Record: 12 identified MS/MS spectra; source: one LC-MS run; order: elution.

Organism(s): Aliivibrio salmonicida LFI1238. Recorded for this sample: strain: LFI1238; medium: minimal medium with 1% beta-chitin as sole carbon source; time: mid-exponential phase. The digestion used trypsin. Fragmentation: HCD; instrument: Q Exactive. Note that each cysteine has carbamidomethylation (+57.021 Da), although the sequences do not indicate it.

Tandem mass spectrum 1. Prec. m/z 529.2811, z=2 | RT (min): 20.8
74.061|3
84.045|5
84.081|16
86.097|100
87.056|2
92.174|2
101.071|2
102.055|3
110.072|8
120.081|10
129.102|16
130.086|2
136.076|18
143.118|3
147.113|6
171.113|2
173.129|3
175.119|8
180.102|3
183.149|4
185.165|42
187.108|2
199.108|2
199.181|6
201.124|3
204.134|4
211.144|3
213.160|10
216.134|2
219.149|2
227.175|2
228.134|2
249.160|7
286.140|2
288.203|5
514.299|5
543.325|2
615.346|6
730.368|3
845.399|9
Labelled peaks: 175.119 = y(1) +R; 288.203 = y(2) +L; 514.299 = y(4) +PE; 615.346 = y(5) +T; 730.368 = y(6) +D; 845.399 = y(7) +D; 213.160 = b(2) +LV; 185.165 = a(2); 171.113 = int. TP-CO; 199.108 = int. TP; 74.061 = imm. T; 84.045 = imm. E-H2O; 86.097 = imm. L/I; 102.055 = imm. E
Ranking: {"LVDDTPELR": "99%"}
Chemical formula: C45H76N12O17; Intensity explained: 61%; Organism: Aliivibrio salmonicida; Residues the ladder does not order: L1-V2, P6-E7

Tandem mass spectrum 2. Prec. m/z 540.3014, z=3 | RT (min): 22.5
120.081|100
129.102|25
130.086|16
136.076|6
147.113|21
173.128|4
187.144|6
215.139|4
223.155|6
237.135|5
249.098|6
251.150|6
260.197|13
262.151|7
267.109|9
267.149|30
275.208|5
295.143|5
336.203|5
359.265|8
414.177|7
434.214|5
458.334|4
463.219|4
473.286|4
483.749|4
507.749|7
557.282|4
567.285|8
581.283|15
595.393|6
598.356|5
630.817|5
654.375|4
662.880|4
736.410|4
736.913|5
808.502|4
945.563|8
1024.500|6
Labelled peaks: 147.113 = y(1) +K; 260.197 = y(2) +L; 359.265 = y(3) +V; 458.334 = y(4) +V; 595.393 = y(5) +H; 808.502 = y(7) +NV; 945.563 = y(8) +H; 473.286 = y(8)++; 598.356 = y(10)++ +HI; 662.880 = y(11)++ +E; 736.410 = y(12)++ +F; 295.143 = b(2) +FF; 463.219 = b(7)++; 1024.500 = b(8) +V; 581.283 = b(9)++ +H; 630.817 = b(10)++ +V; 129.102 = y(1)-H2O; 130.086 = y(1)-NH3; 267.149 = a(2); 223.155 = int. HI-CO; 237.135 = int. VH; 249.098 = int. EH-H2O; 251.150 = int. HI; 267.109 = int. EH; 336.203 = int. VHV; 414.177 = int. FEH; 120.081 = imm. F; 736.913 = y(12)++ M+1
Ranking: {"FFEHIHNVHVVLK": "99%"}
Chemical formula: C78H115N21O17; Intensity explained: 84%; Organism: Aliivibrio salmonicida; Residues the ladder does not order: H4-I5

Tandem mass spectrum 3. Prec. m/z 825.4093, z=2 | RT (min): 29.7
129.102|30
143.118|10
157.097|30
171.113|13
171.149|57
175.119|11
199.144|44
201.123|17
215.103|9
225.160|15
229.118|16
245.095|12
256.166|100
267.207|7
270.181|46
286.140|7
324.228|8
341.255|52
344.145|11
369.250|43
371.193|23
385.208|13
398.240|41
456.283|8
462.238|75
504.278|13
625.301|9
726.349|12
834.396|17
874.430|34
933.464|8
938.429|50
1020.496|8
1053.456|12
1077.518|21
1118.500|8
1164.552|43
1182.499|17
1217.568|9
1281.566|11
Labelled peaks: 462.238 = y(4); 625.301 = y(5) +Y; 726.349 = y(6) +T; 938.429 = y(8) +PD; 1053.456 = y(9) +D; 1182.499 = y(10) +E; 1281.566 = y(11) +V; 199.144 = b(2) +VV; 256.166 = b(3) +G; 369.250 = b(4) +L; 129.102 = y(1)-H2O; 201.123 = y(2)-NH3; 398.240 = y(4)-CH4SO; 874.430 = y(8)-CH4SO; 1118.500 = y(10)-CH4SO; 1217.568 = y(11)-CH4SO; 171.149 = a(2); 341.255 = a(4); 143.118 = int. GL-CO; 157.097 = int. VG; 171.113 = int. GL; 229.118 = int. VE; 245.095 = int. PM[Oxidation]; 270.181 = int. VGL; 344.145 = int. VED
Ranking: {"VVGLVEDPDTYPM[Oxidation]AK": "99%"}
Chemical formula: C73H116N16O25S; Intensity explained: 78%; Organism: Aliivibrio salmonicida; Residues the ladder does not order: P8-D9, P12-K15

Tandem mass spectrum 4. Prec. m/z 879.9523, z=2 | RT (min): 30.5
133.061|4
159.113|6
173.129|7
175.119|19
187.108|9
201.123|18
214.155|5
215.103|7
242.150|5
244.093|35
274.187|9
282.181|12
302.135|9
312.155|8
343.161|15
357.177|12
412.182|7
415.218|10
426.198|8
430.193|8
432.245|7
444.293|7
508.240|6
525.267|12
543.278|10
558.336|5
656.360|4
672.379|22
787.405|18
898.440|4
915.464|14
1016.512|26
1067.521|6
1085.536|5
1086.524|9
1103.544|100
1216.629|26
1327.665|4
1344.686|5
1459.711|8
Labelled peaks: 175.119 = y(1) +R; 274.187 = y(2) +V; 444.293 = y(4) +GL; 558.336 = y(5) +N; 672.379 = y(6) +N; 787.405 = y(7) +D; 915.464 = y(8) +Q; 1016.512 = y(9) +T; 1103.544 = y(10) +S; 1216.629 = y(11) +I; 1344.686 = y(12) +Q; 1459.711 = y(13) +D; 201.123 = b(2) +LS; 415.218 = b(4) +VD; 543.278 = b(5) +Q; 656.360 = b(6) +I; 898.440 = y(8)-NH3; 1085.536 = y(10)-H2O; 1086.524 = y(10)-NH3; 1327.665 = y(12)-NH3; 282.181 = b(3)-H2O; 525.267 = b(5)-H2O; 173.129 = a(2); 159.113 = int. SV-CO; 187.108 = int. SV; 214.155 = int. QI-CO; 215.103 = int. VD; 242.150 = int. QI; 244.093 = int. DQ; 302.135 = int. SVD; 343.161 = int. VDQ; 357.177 = int. DQI; 430.193 = int. SVDQ
Ranking: {"LSVDQISTQDNNGLVR": "99%"}
Chemical formula: C72H123N23O28; Intensity explained: 91%; Organism: Aliivibrio salmonicida; Residues the ladder does not order: L1-S2, G13-L14

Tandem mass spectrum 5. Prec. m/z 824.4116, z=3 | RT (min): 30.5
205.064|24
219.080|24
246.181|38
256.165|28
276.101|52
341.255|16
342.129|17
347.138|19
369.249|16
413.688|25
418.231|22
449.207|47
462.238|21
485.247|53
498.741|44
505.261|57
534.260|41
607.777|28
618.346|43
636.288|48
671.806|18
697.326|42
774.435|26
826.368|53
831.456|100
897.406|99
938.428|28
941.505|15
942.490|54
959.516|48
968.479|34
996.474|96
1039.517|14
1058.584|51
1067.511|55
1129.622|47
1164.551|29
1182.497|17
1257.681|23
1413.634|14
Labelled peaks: 246.181 = y(2) +VK; 418.231 = y(4) +GD; 505.261 = y(5) +S; 618.346 = y(6) +L; 774.435 = y(8) +GV; 831.456 = y(9) +G; 959.516 = y(10) +Q; 1058.584 = y(11) +V; 1129.622 = y(12) +A; 1257.681 = y(14) +GA; 485.247 = b(4); 697.326 = b(6) +PD; 826.368 = b(7) +E; 413.688 = b(7)++; 897.406 = b(8) +A; 449.207 = b(8)++; 996.474 = b(9) +V; 498.741 = b(9)++; 1067.511 = b(10) +A; 534.260 = b(10)++; 607.777 = b(11)++ +M[Oxidation]; 636.288 = b(12)++ +G; 671.806 = b(13)++ +A; 1413.634 = b(14) +A; 941.505 = y(10)-H2O; 942.490 = y(10)-NH3; 968.479 = a(9); 1039.517 = a(10); 205.064 = int. M[Oxidation]G; 219.080 = int. AM[Oxidation]; 276.101 = int. AM[Oxidation]G; 342.129 = int. PDE; 347.138 = int. AM[Oxidation]GA
Ranking: {"RDVNPDEAVAM[Oxidation]GAAVQGGVLSGDVK": "99%"}
Chemical formula: C102H171N31O38S; Intensity explained: 90%; Organism: Aliivibrio salmonicida; Residues the ladder does not order: R1-N4, P5-D6, G18-V19, G22-D23, V24-K25
Looks chimeric with: VVGLVEDPDTYPM[Oxidation]AK (2+, m/z 825.41): 256.165 = b(3); 369.249 = b(4); 462.238 = y(4); 938.428 = y(8); 1182.497 = y(10)

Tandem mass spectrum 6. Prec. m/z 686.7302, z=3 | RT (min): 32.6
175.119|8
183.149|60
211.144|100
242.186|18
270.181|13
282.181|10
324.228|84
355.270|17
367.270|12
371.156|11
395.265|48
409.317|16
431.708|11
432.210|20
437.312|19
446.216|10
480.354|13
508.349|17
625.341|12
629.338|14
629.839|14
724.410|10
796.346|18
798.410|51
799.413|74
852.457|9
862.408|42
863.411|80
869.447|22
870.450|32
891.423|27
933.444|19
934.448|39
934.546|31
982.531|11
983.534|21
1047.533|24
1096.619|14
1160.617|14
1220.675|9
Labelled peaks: 175.119 = y(1) +R; 625.341 = y(5); 724.410 = y(6) +V; 934.546 = y(8) +PL; 1220.675 = y(11) +TNA; 852.457 = y(16)++; 242.186 = b(2) +LK; 355.270 = b(3) +I; 270.181 = b(5)++ +PS
Ranking: {"LKIPSGEITNAPLVLEHAR": "90%"}
Chemical formula: C92H156N26O27; Intensity explained: 12%; Organism: Aliivibrio salmonicida; Residues the ladder does not order: L1-K2, P4-S5, G6-I8, T9-A11, P12-L13, L15-A18
Looks chimeric with: LPLLAPM[Oxidation]SEVAGR (2+, m/z 685.38): 211.144 = b(2); 324.228 = b(3); 437.312 = b(4); 508.349 = b(5); 862.408 = y(8); 933.444 = y(9)

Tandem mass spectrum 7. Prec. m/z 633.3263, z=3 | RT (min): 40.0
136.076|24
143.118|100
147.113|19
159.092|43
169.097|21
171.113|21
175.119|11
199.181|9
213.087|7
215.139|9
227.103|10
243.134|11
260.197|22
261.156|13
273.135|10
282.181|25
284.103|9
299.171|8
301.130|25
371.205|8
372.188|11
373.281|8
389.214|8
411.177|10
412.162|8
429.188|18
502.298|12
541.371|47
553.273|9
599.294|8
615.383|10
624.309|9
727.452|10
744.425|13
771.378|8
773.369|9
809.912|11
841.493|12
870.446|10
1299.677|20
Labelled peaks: 147.113 = y(1) +K; 260.197 = y(2) +L; 373.281 = y(3) +I; 541.371 = y(5) +PA; 727.452 = y(6) +W; 841.493 = y(7) +N; 1299.677 = y(11); 171.113 = b(2) +GI; 299.171 = b(3) +Q; 599.294 = b(5) +YH; 143.118 = a(2); 169.097 = int. PA; 227.103 = int. PE; 273.135 = int. YH-CO; 282.181 = int. PAI; 301.130 = int. YH; 429.188 = int. QYH; 136.076 = imm. Y; 159.092 = imm. W
Ranking: {"GIQYHPETMNWPAILK": "99%"}
Chemical formula: C88H132N22O23S; Intensity explained: 68%; Organism: Aliivibrio salmonicida; Residues the ladder does not order: G1-I2, Y4-H5, P6-M9, P12-A13

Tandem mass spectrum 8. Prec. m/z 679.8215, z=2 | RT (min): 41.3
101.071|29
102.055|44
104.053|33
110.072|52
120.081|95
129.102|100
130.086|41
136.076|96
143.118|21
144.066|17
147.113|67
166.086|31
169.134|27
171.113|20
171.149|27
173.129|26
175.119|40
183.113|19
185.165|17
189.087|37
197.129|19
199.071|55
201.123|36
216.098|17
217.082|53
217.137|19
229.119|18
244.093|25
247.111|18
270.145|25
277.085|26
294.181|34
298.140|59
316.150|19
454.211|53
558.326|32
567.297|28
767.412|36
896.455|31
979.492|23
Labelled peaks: 147.113 = y(1) +K; 294.181 = y(2) +F; 454.211 = y(3) +C; 567.297 = y(4) +L; 767.412 = y(6) +SL; 896.455 = y(7) +E; 217.082 = b(2) +DT; 316.150 = b(3) +V; 129.102 = y(1)-H2O; 130.086 = y(1)-NH3; 979.492 = y(8)-CH4SO; 199.071 = b(2)-H2O; 298.140 = b(3)-H2O; 189.087 = a(2); 173.129 = int. TV-CO; 183.113 = int. TV-H2O; 201.123 = int. TV; 247.111 = int. VM[Oxidation]; 277.085 = int. M[Oxidation]E; 102.055 = imm. E; 104.053 = imm. M; 120.081 = imm. F
Ranking: {"DTVM[Oxidation]ESLLCFK": "99%"}
Chemical formula: C58H95N13O20S2; Intensity explained: 64%; Organism: Aliivibrio salmonicida; Residues the ladder does not order: D1-T2, S6-L7

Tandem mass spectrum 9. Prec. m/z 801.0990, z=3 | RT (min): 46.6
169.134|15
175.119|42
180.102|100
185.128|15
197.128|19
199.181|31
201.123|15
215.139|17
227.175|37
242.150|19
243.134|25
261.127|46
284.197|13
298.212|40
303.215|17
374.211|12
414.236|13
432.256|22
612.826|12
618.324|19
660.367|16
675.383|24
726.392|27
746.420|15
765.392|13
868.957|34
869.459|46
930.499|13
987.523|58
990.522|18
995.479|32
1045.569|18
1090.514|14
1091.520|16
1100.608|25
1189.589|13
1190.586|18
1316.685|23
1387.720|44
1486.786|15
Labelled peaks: 175.119 = y(1) +R; 303.215 = y(2) +K; 432.256 = y(3) +E; 660.367 = y(5) +LD; 930.499 = y(8) +GNV; 987.523 = y(9) +G; 1100.608 = y(10) +L; 1316.685 = y(12) +SE; 1387.720 = y(13) +A; 1486.786 = y(14) +V; 261.127 = b(2) +LM[Oxidation]; 374.211 = b(3) +L; 197.128 = b(2)-CH4SO; 284.197 = int. LVA; 414.236 = int. LQTA
Ranking: {"LM[Oxidation]LQTAQLVASELGGNVLDEKR": "99%"}
Chemical formula: C102H177N29O35S; Intensity explained: 37%; Organism: Aliivibrio salmonicida; Residues the ladder does not order: L1-M2, Q4-L8, S11-E12, G15-V17, L18-D19

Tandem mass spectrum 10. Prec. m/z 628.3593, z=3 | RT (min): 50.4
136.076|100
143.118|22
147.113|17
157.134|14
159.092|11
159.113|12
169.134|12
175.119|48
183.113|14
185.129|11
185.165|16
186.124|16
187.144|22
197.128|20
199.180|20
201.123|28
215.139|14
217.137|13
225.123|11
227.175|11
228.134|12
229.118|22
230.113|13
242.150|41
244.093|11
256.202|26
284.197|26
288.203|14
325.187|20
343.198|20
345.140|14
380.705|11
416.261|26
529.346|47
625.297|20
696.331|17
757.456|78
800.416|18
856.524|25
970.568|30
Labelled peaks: 175.119 = y(1) +R; 288.203 = y(2) +L; 416.261 = y(3) +Q; 529.346 = y(4) +L; 757.456 = y(6) +EV; 856.524 = y(7) +V; 970.568 = y(8) +N; 242.150 = b(2) +IQ; 343.198 = b(3) +T; 800.416 = b(7); 225.123 = b(2)-NH3; 325.187 = b(3)-H2O; 187.144 = int. TL-CO; 197.128 = int. TL-H2O; 201.123 = int. DL-CO; 215.139 = int. TL; 228.134 = int. LN; 229.118 = int. DL; 230.113 = int. QT; 244.093 = int. QD; 345.140 = int. TQD
Ranking: {"IQTLTQDLNVEVLQLR": "99%"}
Chemical formula: C82H143N23O27; Intensity explained: 58%; Organism: Aliivibrio salmonicida; Residues the ladder does not order: I1-Q2, L4-D7, E11-V12

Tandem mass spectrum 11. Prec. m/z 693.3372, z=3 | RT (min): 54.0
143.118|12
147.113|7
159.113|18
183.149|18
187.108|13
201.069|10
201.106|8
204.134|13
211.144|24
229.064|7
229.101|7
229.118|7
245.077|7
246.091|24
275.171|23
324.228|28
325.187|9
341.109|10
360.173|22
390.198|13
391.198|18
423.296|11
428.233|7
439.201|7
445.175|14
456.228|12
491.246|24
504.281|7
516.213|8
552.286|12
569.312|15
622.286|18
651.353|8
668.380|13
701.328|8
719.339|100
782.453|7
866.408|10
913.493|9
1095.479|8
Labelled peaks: 147.113 = y(1) +K; 204.134 = y(2) +G; 275.171 = y(3) +A; 390.198 = y(4) +D; 491.246 = y(5) +T; 622.286 = y(6) +M; 719.339 = y(7) +P; 360.173 = y(7)++; 866.408 = y(8) +F; 1095.479 = y(10) +DN; 246.091 = b(2) +MN; 456.228 = b(4) +PL; 569.312 = b(5) +L; 668.380 = b(6) +V; 187.108 = y(2)-NH3; 701.328 = y(7)-H2O; 229.064 = b(2)-NH3; 439.201 = b(4)-NH3; 552.286 = b(5)-NH3; 651.353 = b(6)-NH3; 428.233 = a(4); 183.149 = int. PL-CO; 201.106 = int. PM-CO; 211.144 = int. PL; 229.101 = int. PM; 229.118 = int. VE; 245.077 = int. ED; 324.228 = int. PLL; 325.187 = int. NPL; 423.296 = int. PLLV; 445.175 = int. PMTD; 516.213 = int. PMTDA
Ranking: {"MNPLLVSVEDNFPMTDAGK": "99%"}
Chemical formula: C90H144N22O30S2; Intensity explained: 85%; Organism: Aliivibrio salmonicida; Residues the ladder does not order: M1-N2, P3-L4, S7-E9, D10-N11

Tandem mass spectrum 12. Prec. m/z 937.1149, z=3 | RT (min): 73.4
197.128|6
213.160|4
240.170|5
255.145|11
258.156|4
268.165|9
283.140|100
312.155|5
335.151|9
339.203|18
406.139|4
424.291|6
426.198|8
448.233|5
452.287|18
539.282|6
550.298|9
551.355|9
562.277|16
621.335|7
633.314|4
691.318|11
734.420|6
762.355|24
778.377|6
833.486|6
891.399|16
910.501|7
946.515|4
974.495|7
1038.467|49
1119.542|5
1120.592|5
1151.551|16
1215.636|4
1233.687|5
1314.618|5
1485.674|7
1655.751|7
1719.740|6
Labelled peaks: 335.151 = y(2) +CR; 448.233 = y(3) +L; 562.277 = y(4) +N; 691.318 = y(5) +E; 762.355 = y(6) +A; 891.399 = y(7) +E; 1038.467 = y(8) +F; 1151.551 = y(9) +I; 1314.618 = y(10) +Y; 1485.674 = y(12) +GN; 268.165 = int. IPG; 283.140 = int. PGQ; 339.203 = int. PGIA; 452.287 = int. PGIAL; 550.298 = int. PGQPGI; 551.355 = int. PGIALV
Ranking: {"CIPGQPGIALVSMGNYIFEAENLCR": "90%"}
Chemical formula: C122H193N33O37S3; Intensity explained: 70%; Organism: Aliivibrio salmonicida; Residues the ladder does not order: C1-M13, G14-N15, C24-R25